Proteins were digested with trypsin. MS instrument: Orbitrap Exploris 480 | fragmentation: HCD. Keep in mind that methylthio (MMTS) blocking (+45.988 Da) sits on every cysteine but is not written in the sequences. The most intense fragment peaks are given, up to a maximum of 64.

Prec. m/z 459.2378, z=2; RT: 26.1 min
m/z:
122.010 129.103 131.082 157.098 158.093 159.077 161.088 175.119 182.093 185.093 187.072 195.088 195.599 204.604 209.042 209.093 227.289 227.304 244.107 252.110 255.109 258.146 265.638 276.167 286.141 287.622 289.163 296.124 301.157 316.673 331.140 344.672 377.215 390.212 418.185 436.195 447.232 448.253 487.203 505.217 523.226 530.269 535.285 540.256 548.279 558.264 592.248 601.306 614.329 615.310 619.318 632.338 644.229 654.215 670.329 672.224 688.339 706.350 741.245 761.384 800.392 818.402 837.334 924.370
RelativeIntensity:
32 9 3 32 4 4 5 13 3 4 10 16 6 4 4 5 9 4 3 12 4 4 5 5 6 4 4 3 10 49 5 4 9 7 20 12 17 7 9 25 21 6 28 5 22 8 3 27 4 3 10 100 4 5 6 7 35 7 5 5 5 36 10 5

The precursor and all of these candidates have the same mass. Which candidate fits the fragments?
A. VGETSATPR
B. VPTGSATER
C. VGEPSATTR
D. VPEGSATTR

Candidate C: VGEPSATTR. Count of matched b and y ions: 7 for A, 2 for B, 11 for C and 6 for D.

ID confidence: 99%
Labelled peaks:
129.103	a2
131.082	SA-CO internal
157.098	b2
158.093	y1-NH3
159.077	SA internal
175.119	y1
185.093	PS internal
187.072	GE internal
258.146	a3
276.167	y2
286.141	b3
316.673	y6++
377.215	y3
448.253	y4
535.285	y5
614.329	y6-H2O
615.310	y6-NH3
632.338	y6
761.384	y7
800.392	y8-H2O
818.402	y8